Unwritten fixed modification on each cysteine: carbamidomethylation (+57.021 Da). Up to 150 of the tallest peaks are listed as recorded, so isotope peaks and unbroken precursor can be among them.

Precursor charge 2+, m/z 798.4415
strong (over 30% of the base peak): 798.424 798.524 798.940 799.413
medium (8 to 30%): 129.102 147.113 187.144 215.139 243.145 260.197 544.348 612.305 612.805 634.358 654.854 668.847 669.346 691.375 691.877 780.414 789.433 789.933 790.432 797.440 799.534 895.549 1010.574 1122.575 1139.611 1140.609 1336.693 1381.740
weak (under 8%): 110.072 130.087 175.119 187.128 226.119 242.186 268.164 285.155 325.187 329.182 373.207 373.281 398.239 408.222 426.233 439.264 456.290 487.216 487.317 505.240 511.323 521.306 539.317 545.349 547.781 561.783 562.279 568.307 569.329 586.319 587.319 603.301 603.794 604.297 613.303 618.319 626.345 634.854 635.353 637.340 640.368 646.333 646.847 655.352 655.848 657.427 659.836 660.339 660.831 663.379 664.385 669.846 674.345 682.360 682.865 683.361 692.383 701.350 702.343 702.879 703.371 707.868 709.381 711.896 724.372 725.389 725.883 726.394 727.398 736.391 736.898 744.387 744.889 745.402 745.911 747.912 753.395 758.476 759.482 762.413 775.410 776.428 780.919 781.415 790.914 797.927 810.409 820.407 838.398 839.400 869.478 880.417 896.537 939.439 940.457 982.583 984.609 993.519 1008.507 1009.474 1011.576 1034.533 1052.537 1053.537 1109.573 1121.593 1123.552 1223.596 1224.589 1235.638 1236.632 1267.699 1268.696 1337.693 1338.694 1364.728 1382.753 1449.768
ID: TINKEDHTLGNIIK, probability 99%
Molecular formula: C69H118N20O23
Monoisotopic mass: 1594.8679 Da
Mass error: +0.4 ppm
Share of listed intensity explained: 50%
Bonds covered: 13 of 13
Observed mass: 1594.868 Da
Labelled peaks:
187.144  a2
691.375  y12²⁺
612.305  b11²⁺
1139.611  y10
691.877  y12²⁺ 13C
668.847  b12²⁺
789.933  prec-NH3²⁺
215.139  b2
612.805  b11²⁺ 13C
260.197  y2
147.113  y1
1010.574  y9
789.433  prec-H2O²⁺
669.346  b12²⁺ 13C
129.102  y1-H2O
895.549  y8
1122.575  y10-NH3
243.145  int(NK)
634.358  y11²⁺
1140.609  y10 13C
1381.740  y12
544.348  y5
1336.693  b12
790.432  prec-NH3²⁺ 13C
758.476  y7
838.398  b7
1011.576  y9 13C
1382.753  y12 13C
701.350  b6
1223.596  b11
1337.693  b12 13C
634.854  y11²⁺ 13C
130.087  y1-NH3
1267.699  y11
657.427  y6
586.319  b5
398.239  int(LGNI)
682.865  y12-NH3²⁺
603.301  b11-H2O²⁺
692.383  y12²⁺ 13C2
683.361  y12-NH3²⁺ 13C
329.182  b3
725.389  b13²⁺
660.339  b12-NH3²⁺
1449.768  b13
568.307  b5-H2O
1121.593  y10-H2O
373.281  y3
1268.696  y11 13C
1052.537  b9
439.264  b4-H2O
603.794  b11-NH3²⁺
747.912  y13²⁺
939.439  b8
759.482  y7 13C
1053.537  b9 13C
613.303  b11²⁺ 13C2
285.155  int(LGN)
1224.589  b11 13C
1364.728  y12-NH3
820.407  b7-H2O
110.072  imm. H
1109.573  b10
810.409  a7
1338.694  b12 13C2
242.186  y2-H2O
1034.533  b9-H2O
659.836  b12-H2O²⁺
487.216  int(NKED)
669.846  b12²⁺ 13C2
682.360  y12-H2O²⁺
839.400  b7 13C
487.317  y4
587.319  b5 13C
635.353  y11²⁺ 13C2
545.349  y5 13C
604.297  b11-NH3²⁺ 13C

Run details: Species of origin: Homo sapiens. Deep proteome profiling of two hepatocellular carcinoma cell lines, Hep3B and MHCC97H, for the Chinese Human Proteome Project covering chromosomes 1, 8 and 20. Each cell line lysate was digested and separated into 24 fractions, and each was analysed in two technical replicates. The sample: run type: fraction series; strain: Hep3B; material: cells; health: hepatocellular carcinoma; method: Q Exactive, data-dependent LC-MS/MS; fraction: fraction 4. These are HCD spectra.